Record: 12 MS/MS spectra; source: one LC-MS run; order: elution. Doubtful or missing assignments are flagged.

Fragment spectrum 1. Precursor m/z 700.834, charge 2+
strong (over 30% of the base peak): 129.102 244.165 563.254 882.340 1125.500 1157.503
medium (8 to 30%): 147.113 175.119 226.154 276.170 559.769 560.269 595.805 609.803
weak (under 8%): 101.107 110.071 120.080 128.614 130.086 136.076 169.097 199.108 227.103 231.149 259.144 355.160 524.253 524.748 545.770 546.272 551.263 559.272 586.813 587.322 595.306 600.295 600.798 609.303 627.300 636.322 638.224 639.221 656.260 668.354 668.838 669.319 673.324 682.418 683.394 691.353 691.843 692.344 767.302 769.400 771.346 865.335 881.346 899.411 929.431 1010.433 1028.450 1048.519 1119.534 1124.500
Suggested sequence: FKPEQC[+57.0215]H[+15.9949]VDPK 0.70; else something unlisted 0.30
Matched peaks:
- K immonium, 101.107
- H immonium, 110.071
- F immonium, 120.080
- y1-H2O, 129.102
- y1-NH3, 130.086
- y1, 147.113
- internal PE-CO, 199.108
- y2-H2O, 226.154
- internal PE, 227.103
- y2, 244.165
- b2-NH3, 259.144
- b2, 276.170
- internal PEQ, 355.160
- y9 2+, 563.254
- y10 2+, 627.300
- y6, 771.346
- y7, 899.411
- y8-H2O, 1010.433
- y8, 1028.450
- y9, 1125.500
- b9, 1157.503

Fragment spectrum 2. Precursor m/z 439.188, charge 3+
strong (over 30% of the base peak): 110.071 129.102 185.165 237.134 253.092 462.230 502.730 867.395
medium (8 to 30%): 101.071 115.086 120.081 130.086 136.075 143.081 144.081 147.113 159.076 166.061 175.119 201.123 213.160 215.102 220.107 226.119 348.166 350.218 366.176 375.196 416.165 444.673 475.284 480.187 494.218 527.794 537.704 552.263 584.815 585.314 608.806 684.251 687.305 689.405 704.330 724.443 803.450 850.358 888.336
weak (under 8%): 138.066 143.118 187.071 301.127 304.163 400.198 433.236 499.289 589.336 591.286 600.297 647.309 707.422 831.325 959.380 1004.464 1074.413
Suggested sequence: AAVDAGFC[+57.0215]D[-18.0106]HDR 0.45; else AAVDAGFC[+57.0215]DHD[-18.0106]R 0.40
Matched peaks (top candidate):
- H immonium, 110.071
- a2, 115.086
- F immonium, 120.081
- b2, 143.081
- y1, 175.119
- y6 2+, 416.165
- y7 2+, 444.673
- y8 2+, 480.187
- y9 2+, 537.704
- y5, 684.251
- y6, 831.325
- y7, 888.336
- y8, 959.380
- y9, 1074.413

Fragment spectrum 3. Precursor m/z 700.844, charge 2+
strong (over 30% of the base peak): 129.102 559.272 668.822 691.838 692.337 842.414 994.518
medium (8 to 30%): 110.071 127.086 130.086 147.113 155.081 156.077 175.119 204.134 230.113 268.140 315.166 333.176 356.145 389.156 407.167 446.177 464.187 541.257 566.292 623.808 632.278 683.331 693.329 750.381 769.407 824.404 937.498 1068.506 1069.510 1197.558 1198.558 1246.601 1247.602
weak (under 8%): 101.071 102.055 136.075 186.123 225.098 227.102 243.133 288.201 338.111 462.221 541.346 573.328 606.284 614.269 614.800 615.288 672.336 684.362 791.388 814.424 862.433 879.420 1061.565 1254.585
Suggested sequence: GPN[+0.9840]HGPAPIPEEGK 0.99
Order taken from the database: P6-A7, P8-I9
Matched peaks:
- E immonium, 102.055
- H immonium, 110.071
- a2, 127.086
- y1-H2O, 129.102
- y1-NH3, 130.086
- y1, 147.113
- b2, 155.081
- y2-H2O, 186.123
- y2, 204.134
- internal PE, 227.102
- y3-H2O, 315.166
- y3, 333.176
- internal PEE, 356.145
- b4-H2O, 389.156
- b4, 407.167
- b5-H2O, 446.177
- y4, 462.221
- b5, 464.187
- y5-H2O, 541.257
- y5, 559.272
- y11 2+, 566.292
- b7-H2O, 614.269
- y12-H2O 2+, 614.800
- y12-NH3 2+, 615.288
- y12 2+, 623.808
- b7, 632.278
- y13 2+, 672.336
- precursor-H2O 2+, 691.838
- precursor-H2O 2+ isotope, 692.337
- y7, 769.407
- a9, 814.424
- b9-H2O, 824.404
- b9, 842.414
- y9, 937.498
- y10, 994.518
- b11, 1068.506
- b11 isotope, 1069.510
- b12, 1197.558
- b12 isotope, 1198.558
- y12, 1246.601
- y12 isotope, 1247.602

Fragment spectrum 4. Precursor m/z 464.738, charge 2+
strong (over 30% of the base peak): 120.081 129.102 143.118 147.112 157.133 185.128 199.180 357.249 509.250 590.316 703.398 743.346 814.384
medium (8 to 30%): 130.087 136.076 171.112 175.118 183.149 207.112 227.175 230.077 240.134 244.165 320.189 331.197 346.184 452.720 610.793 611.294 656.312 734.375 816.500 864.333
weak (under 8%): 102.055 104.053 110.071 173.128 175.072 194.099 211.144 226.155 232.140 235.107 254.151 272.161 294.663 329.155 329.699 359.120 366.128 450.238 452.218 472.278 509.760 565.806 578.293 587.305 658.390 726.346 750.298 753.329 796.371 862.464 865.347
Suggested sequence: LASFYNGR with an M+1 precursor 0.99
Order taken from the database: none
Matched peaks:
- F immonium, 120.081
- Y immonium, 136.076
- a2, 157.133
- y1, 175.118
- b2, 185.128
- y2, 232.140
- a3, 244.165
- b3-H2O, 254.151
- b3, 272.161
- y3-NH3, 329.155
- y3, 346.184
- y4, 509.250
- y5, 656.312
- y6, 743.346
- y7-H2O, 796.371
- y7, 814.384

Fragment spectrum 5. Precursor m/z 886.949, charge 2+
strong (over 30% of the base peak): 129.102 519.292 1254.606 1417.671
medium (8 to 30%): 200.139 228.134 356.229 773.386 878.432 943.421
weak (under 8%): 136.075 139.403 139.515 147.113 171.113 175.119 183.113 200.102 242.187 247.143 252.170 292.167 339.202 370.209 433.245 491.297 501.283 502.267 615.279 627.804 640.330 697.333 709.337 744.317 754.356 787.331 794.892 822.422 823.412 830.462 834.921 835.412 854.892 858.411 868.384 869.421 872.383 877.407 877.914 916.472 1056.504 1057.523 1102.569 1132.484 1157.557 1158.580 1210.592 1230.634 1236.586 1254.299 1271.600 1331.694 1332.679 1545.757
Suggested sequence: NIKYPTIAQEN[-17.0265]GTQGR 0.40; else NIKYPTIAQENGTQ[-17.0265]GR 0.25; else something unlisted 0.35
Matched peaks (top candidate):
- Y immonium, 136.075
- y1, 175.119
- internal AQ, 200.102
- a2, 200.139
- b2, 228.134
- internal IK, 242.187
- internal KY, 292.167
- b3-NH3, 339.202
- b3, 356.229
- a4, 491.297
- b4-H2O, 501.283
- b4-NH3, 502.267
- b4, 519.292
- y6, 615.279
- y12 2+, 627.804
- internal PTIAQE, 640.330
- y13 2+, 709.337
- y14 2+, 773.386
- y8, 872.383
- precursor-NH3 2+, 878.432
- y9, 943.421
- y10, 1056.504
- y11, 1157.557
- y12-H2O, 1236.586
- y12, 1254.606
- y13, 1417.671
- y14, 1545.757

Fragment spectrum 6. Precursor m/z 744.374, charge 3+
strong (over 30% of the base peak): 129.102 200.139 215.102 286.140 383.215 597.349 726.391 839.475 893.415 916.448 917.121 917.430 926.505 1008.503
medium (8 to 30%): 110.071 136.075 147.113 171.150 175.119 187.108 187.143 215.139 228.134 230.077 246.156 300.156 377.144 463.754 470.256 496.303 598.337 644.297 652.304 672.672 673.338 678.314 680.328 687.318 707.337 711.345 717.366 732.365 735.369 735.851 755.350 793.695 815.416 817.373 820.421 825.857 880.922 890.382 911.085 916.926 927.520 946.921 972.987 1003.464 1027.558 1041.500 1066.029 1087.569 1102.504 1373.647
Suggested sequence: VDALAMKEEDTTSLETLHAR with an M+1 precursor 0.99
Order taken from the database: K7-D10
Matched peaks:
- H immonium, 110.071
- y1, 175.119
- a2, 187.108
- internal TL-CO, 187.143
- b2, 215.102
- internal TL, 215.139
- y2, 246.156
- b3, 286.140
- internal DAL, 300.156
- y3, 383.215
- y8 2+, 463.754
- b5, 470.256
- y4, 496.303
- y5, 597.349
- b12-NH3 2+, 644.297
- y18 3+, 672.672
- y12-NH3 2+, 678.314
- b13-H2O 2+, 687.318
- y6, 726.391
- y14 2+, 815.416
- b15 2+, 817.373
- y7, 839.475
- y15 2+, 880.922
- y16 2+, 916.448
- y8, 926.505
- y17 2+, 972.987
- y18 2+, 1008.503
- y9, 1027.558
- y19 2+, 1066.029
- b10, 1102.504
- b13-H2O, 1373.647

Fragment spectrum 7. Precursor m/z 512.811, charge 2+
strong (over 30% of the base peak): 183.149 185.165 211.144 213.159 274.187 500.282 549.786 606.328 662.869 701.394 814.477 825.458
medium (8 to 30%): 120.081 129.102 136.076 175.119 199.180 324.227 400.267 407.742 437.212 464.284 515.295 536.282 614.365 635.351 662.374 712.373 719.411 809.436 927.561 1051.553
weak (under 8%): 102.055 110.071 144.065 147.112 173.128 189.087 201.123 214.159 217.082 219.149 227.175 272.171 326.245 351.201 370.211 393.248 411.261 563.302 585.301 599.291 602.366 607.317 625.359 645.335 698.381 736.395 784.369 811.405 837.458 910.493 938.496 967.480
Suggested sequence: PLLSVDKPR 0.99
Order taken from the database: none
Matched peaks:
- y1, 175.119
- a2, 183.149
- b2, 211.144
- y2, 272.171
- b3, 324.227
- y6 2+, 351.201
- b4-H2O, 393.248
- y3, 400.267
- y7 2+, 407.742
- b4, 411.261
- y8 2+, 464.284
- y4, 515.295
- y5, 614.365
- b6, 625.359
- y6, 701.394
- y7, 814.477
- y8, 927.561

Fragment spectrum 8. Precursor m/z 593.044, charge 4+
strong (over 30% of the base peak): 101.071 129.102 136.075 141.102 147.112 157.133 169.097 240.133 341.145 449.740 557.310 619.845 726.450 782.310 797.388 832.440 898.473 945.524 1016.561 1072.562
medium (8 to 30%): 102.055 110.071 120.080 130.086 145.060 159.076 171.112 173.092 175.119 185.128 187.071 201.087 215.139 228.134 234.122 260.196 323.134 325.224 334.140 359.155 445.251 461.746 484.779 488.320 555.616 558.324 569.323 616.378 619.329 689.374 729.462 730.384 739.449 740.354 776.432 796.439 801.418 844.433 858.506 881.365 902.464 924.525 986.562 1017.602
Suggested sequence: DGTDYHAAADLTGQANHIGVTIK with an M+1 precursor 0.60; else something unlisted 0.40
Matched peaks:
- Q immonium, 101.071
- H immonium, 110.071
- y1-H2O, 129.102
- y1-NH3, 130.086
- Y immonium, 136.075
- a2, 145.060
- y1, 147.112
- y2, 260.196
- y11 2+, 569.323
- y12 2+, 619.845
- y16-NH3 2+, 796.439

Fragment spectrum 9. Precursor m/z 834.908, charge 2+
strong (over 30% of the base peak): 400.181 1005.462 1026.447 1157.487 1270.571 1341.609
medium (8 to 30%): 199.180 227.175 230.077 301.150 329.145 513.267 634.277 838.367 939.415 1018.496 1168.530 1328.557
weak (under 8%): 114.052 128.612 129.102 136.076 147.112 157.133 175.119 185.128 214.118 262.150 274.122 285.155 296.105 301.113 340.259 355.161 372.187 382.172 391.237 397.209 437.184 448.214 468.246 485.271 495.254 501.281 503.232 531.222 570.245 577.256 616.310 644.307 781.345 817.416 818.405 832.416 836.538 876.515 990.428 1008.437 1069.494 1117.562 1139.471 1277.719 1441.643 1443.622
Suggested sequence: LLIC[+57.0215]YPYEDTPQR with an M+1 precursor 0.90
Order taken from the database: P6-E8, T10-Q12
Matched peaks:
- Y immonium, 136.076
- y1, 175.119
- a2, 199.180
- b2, 227.175
- b3, 340.259
- y4, 501.281
- y8 2+, 503.232
- y5, 616.310
- y8, 1005.462
- y9, 1168.530
- y10, 1328.557
- y11, 1441.643

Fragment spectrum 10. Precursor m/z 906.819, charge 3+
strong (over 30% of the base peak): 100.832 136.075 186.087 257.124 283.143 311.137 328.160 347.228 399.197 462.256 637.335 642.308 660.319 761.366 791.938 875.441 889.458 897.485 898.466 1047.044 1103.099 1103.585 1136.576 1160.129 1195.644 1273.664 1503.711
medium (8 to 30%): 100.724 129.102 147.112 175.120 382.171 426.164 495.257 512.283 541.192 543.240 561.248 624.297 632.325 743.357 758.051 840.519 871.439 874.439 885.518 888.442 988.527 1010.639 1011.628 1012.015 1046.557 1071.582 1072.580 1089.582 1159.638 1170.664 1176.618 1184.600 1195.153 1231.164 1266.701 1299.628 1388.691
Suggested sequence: ANAAAIIAERPNLIN[+0.9840]GGIQYYNLEK with an M+1 precursor 0.85; else something unlisted 0.15
Order taken from the database: A1-N2, A8-I14, G16-E24
Matched peaks:
- y1-H2O, 129.102
- Y immonium, 136.075
- y1, 147.112
- b2, 186.087
- b3, 257.124
- b4-NH3, 311.137
- b4, 328.160
- b5-NH3, 382.171
- b5, 399.197
- b6-NH3, 495.257
- b6, 512.283
- y18 2+, 1047.044
- y19 2+, 1103.585
- y20 2+, 1160.129
- y10, 1184.600
- y21 2+, 1195.644
- y22 2+, 1231.164
- y23 2+, 1266.701
- y11, 1299.628

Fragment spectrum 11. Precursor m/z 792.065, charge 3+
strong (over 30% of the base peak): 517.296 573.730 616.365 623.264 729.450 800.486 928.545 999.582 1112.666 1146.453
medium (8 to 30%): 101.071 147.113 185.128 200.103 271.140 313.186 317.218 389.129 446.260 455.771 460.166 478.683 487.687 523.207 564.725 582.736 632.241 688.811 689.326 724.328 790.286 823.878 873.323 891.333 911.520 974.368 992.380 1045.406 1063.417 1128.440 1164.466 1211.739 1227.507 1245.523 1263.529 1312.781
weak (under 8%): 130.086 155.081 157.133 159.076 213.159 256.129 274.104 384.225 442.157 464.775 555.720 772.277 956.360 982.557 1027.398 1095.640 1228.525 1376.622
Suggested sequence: no reliable match

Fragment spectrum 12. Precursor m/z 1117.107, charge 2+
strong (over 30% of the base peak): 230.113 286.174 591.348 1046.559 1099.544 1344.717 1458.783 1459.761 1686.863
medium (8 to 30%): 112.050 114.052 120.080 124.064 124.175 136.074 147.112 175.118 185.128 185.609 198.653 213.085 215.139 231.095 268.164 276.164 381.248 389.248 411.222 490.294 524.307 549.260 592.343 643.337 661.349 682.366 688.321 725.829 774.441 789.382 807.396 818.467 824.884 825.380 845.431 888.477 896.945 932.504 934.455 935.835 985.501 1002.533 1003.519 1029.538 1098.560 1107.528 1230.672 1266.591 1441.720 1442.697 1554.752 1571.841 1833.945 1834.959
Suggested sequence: IATLFDLNNLANNNITTLTR with an M+1 precursor 0.99
Order taken from the database: I1-A2, L10-A11, N14-I15
Matched peaks:
- F immonium, 120.080
- y1, 175.118
- b2, 185.128
- internal TL, 215.139
- b3-H2O, 268.164
- y2, 276.164
- b3, 286.174
- b4-H2O, 381.248
- y3, 389.248
- y4, 490.294
- y5, 591.348
- b6-H2O, 643.337
- b6, 661.349
- b7, 774.441
- y7, 818.467
- b8, 888.477
- y8, 932.504
- b9-NH3, 985.501
- b9, 1002.533
- y9-NH3, 1029.538
- y9, 1046.559
- b10-NH3, 1098.560
- y11, 1230.672
- y12, 1344.717
- y13-NH3, 1441.720
- y14, 1571.841
- y15, 1686.863
- y16, 1833.945
- y16 isotope, 1834.959

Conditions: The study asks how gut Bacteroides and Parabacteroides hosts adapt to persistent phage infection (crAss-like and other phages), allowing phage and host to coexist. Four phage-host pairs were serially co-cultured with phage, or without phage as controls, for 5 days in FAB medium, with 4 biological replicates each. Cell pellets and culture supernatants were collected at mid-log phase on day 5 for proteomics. The protease used was trypsin. Mass spectrometer Orbitrap Exploris 480, fragmentation HCD.